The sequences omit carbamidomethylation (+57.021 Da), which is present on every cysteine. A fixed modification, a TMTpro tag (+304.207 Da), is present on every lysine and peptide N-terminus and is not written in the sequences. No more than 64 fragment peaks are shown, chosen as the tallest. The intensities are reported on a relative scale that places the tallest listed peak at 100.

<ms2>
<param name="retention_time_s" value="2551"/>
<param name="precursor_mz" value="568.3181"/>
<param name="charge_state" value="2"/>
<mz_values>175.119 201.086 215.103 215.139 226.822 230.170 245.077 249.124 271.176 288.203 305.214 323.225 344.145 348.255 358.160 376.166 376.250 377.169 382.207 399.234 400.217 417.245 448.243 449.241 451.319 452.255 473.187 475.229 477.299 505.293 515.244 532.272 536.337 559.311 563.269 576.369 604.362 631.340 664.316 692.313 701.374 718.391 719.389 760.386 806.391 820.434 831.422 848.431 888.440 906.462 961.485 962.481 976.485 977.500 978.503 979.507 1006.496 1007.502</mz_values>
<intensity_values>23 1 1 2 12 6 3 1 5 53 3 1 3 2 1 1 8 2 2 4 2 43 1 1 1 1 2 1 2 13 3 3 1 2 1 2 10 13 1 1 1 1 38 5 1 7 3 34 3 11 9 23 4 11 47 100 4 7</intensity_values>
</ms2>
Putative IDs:
1. AEVDEIR (very high, 99%)
Calculated monoisotopic mass: 1134.6205 Da; Mass error: +1.0 ppm; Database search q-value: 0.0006; Order not fixed by the main ion series: none
Fragment annotation: {"175.119": "y1", "215.103": "internal VD", "245.077": "internal DE", "271.176": "y2-NH3", "288.203": "y2", "305.214": "whole tag", "344.145": "internal EVD", "348.255": "a1", "358.160": "internal DEI", "376.250": "b1", "399.234": "y3-H2O", "400.217": "y3-NH3", "417.245": "y3", "473.187": "internal EVDE", "477.299": "a2", "505.293": "b2", "515.244": "y4-NH3", "532.272": "y4", "559.311": "p-H2O²⁺", "576.369": "a3", "604.362": "b3", "631.340": "y5", "701.374": "b4-H2O", "719.389": "b4", "760.386": "y6", "820.434": "a5", "848.431": "b5"}

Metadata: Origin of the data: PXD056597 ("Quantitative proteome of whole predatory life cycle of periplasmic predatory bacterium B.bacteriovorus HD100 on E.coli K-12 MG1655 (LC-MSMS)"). This one is from Bdellovibrio bacteriovorus HD100. The enzyme used for digestion was trypsin. MS/MS acquired on Orbitrap Fusion Lumos.